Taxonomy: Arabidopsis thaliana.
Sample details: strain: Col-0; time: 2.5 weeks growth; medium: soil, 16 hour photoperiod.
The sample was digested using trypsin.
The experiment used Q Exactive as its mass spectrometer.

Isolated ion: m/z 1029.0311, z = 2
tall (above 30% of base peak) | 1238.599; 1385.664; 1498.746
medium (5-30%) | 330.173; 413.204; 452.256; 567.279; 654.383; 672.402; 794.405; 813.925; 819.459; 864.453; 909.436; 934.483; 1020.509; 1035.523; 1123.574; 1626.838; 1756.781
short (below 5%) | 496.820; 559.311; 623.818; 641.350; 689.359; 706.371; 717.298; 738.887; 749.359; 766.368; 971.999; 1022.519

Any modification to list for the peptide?
No, none.

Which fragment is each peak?
452.26 is y4, 567.28 is y5, 794.41 is y7, 909.44 is y8, 1022.52 is y9, 1123.57 is y10, 1238.60 is y11, 1385.66 is y12, 1498.75 is y13, 1626.84 is y14, 813.93 is y14²⁺, 864.45 is y15²⁺, 559.31 is b5, 672.40 is b6, 819.46 is b7, 934.48 is b8, 1035.52 is b9, 689.36 is b12²⁺, 413.20 is b4-H2O, 654.38 is b6-H2O, 623.82 is b11-NH3²⁺, 1020.51 is parent-NH3²⁺

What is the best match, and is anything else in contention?
DLTTKLFDTIDNLDYAAK, probability 0.99